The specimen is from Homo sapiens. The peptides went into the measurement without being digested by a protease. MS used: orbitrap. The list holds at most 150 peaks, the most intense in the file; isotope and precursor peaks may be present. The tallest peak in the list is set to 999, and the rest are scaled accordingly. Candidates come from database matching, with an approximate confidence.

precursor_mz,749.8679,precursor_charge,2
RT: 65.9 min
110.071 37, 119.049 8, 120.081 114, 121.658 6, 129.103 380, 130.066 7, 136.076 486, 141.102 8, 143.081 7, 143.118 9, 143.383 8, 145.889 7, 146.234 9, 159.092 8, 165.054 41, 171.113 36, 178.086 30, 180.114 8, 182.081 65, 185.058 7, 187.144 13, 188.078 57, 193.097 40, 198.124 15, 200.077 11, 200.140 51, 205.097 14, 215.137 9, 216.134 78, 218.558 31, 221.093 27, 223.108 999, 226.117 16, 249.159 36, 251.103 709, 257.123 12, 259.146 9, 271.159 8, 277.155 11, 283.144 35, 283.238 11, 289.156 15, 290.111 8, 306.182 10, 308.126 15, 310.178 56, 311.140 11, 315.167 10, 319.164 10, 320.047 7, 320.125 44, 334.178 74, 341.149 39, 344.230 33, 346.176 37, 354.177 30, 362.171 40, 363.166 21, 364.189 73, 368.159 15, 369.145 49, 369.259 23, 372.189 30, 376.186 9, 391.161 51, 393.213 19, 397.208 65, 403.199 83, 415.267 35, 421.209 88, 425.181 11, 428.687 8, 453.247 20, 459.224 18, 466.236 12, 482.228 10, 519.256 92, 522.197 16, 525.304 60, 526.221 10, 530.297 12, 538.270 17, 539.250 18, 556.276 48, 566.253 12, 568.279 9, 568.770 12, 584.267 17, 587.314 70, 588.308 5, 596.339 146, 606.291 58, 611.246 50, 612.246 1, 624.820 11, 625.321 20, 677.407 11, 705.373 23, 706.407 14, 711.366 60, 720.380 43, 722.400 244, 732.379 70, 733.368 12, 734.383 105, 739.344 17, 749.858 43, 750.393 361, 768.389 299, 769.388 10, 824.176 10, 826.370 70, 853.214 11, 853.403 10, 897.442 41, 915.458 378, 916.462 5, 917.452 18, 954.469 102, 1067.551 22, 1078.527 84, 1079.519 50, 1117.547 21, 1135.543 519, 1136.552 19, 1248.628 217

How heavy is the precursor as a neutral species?
1497.721 Da. Working: subtract the proton mass 1.00728 from the m/z, then multiply by 2.

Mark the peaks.
- 182.081: y1
- 310.178: y2
- 397.208: y3
- 525.304: y4
- 596.339: y5
- 711.366: y6
- 768.389: y7
- 915.458: y8
- 1078.527: y9
- 1135.543: y10
- 568.279: y10++
- 1248.628: y11
- 624.820: y11++
- 251.103: b2
- 364.189: b3
- 421.209: b4
- 584.267: b5
- 376.186: y7-NH3++
- 897.442: y8-H2O
- 346.176: b3-H2O
- 403.199: b4-H2O
- 223.108: a2
- 393.213: a4
- 556.276: a5
- 143.118: internal LG-CO
- 171.113: internal LG
- 193.097: internal GY-CO
- 198.124: internal KS-H2O
- 200.140: internal AK
- 205.097: internal FG
- 216.134: internal KS
- 221.093: internal GY
- 249.159: internal YL-CO
- 277.155: internal YL
- 283.144: internal YF-CO
- 311.140: internal YF
- 315.167: internal DAK
- 320.125: internal FGD
- 334.178: internal YLG
- 344.230: internal KSK
- 368.159: internal GYF
- 372.189: internal GDAK
- 391.161: internal FGDA
- 415.267: internal AKSK
- 425.181: internal GYFG
- 120.081: F immonium
- 136.076: Y immonium
- 769.388: y7 isotope
- 916.462: y8 isotope
- 1136.552: y10 isotope

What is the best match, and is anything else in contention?
SYLGYFGDAKSKY (0.99)

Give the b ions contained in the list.
b2, b3, b4 and b5.

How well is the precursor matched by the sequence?
Expected m/z 749.8643; deviation +4.8 ppm.